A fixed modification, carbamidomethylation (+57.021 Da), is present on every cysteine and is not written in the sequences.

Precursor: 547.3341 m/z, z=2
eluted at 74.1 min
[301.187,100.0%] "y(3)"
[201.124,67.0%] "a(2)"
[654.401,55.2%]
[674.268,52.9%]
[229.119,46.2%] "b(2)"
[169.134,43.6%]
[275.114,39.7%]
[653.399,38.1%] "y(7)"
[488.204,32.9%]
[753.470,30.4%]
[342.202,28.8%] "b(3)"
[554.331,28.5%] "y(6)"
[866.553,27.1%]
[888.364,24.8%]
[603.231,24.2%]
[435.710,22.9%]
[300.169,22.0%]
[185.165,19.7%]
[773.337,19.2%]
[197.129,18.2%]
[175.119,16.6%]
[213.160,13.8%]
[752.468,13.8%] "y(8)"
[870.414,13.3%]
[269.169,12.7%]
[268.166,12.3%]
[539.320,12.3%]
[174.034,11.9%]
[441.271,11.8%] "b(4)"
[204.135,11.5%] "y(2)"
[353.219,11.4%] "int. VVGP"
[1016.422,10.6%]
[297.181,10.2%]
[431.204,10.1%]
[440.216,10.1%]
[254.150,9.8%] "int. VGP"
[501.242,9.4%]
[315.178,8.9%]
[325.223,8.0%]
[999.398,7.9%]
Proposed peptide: N(+0.98)ILVVGPVPGK
Reliability: 98%
Molecular formula: C51H88N12O14 | Monoisotopic mass: 1092.6543 Da | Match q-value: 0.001 | Protein's organism: Chlamydomonas reinhardtii

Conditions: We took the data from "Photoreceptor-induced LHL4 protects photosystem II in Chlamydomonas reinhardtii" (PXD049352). Origin (species): Chlamydomonas reinhardtii. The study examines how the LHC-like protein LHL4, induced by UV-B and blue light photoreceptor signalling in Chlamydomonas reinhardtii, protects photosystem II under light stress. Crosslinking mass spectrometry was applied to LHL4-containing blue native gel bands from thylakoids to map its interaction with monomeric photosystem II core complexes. Enzyme used for proteolysis: trypsin. Analysis was carried out on Orbitrap Exploris 480.